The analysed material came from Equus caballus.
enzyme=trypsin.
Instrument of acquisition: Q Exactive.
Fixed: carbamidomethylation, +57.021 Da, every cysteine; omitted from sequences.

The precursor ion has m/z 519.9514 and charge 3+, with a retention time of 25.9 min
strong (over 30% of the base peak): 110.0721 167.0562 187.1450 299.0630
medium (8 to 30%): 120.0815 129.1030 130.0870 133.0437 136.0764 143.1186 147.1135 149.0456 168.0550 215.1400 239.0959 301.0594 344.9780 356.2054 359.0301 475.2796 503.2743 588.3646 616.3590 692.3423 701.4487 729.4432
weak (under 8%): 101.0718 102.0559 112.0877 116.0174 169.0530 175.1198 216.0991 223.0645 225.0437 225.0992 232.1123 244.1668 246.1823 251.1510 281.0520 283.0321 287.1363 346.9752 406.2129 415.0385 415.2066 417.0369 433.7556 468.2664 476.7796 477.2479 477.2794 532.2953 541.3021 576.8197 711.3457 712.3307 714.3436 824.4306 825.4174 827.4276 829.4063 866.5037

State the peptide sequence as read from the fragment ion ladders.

Precursor m/z 519.9514 at 3+ works out to 1556.832 Da neutral mass.

y ladder, read from the C-terminal end, beginning with water plus a proton (19.018):
y1 147.1135: +128.0957 = K
y2 246.1823: +99.0688 = V
y3 406.2129: +160.0306 = C(+57.02)
y4 477.2479: +71.0350 = A
y6 692.3423: +215.0944 = tentatively N + T, or Q + S, order unknown
y7 829.4063: +137.0640 = H
Remaining mass between the last y ion and MH+: 728.43 = a stretch that the mass alone does not identify

The b ions, taken from the N-terminus, build up from a proton (1.007):
b ion 356.2054: +355.1981 = a stretch that the mass alone does not identify
b ion 503.2743: +147.0689 = F
b ion 616.3590: +113.0847 = L/I
b ion 729.4432: +113.0842 = L/I
b ion 866.5037: +137.0605 = H

Sequence with mass gaps: [355.1981]FLLH[215.0944]ACVK. I and L are not distinguished.

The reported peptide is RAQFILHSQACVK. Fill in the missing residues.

- RAQ: calculated 355.197, observed 355.1981
- SQ: calculated 215.091, observed 215.0944
Its calculated mass is 1556.825 Da, and the precursor gives 1556.832.

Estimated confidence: secure, 99%
Identified fragments:
Imm-H	110.07
y1-H2O+	129.10
b6+	729.44
b4+	503.27
Imm-F	120.08
y1-NH3+	130.09
y1+	147.11
a6+	701.45
b5+	616.36
a5+	588.36
b3+	356.21
Imm-C(cam)	133.04
a4+	475.28
y6+	692.34
Imm-Q	101.07
b10++	576.82
b9-H2O++	532.30
b7++	433.76
b9++	541.30
internal SQA	287.14
y2+	246.18
y7+	829.41
y3+	406.21
y7++	415.21
y4+	477.25
Imm-R-NH3	112.09
b7+	866.50
b8-H2O++	468.27